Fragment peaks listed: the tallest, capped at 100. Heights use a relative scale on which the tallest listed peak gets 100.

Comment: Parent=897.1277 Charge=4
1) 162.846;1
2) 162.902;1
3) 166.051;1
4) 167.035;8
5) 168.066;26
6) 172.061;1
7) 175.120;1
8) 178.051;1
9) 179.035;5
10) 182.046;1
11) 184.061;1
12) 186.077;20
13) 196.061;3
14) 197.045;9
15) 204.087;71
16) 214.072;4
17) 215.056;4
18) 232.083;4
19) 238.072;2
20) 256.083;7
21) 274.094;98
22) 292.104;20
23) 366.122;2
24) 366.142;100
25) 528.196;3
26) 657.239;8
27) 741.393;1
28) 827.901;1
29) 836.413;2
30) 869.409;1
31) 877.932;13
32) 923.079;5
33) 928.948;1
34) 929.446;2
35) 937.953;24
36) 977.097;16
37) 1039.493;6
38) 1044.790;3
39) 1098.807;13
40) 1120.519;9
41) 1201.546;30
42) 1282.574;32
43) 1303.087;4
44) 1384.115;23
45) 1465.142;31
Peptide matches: no reliable match
Neutral mass: 3584.482 Da

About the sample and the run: The material is from Homo sapiens. Sample details: material: blood plasma IgG; clinical group: healthy control. The peptides come from proteins digested with trypsin. Spectra were acquired by HCD fragmentation; the instrument was Orbitrap Fusion Lumos.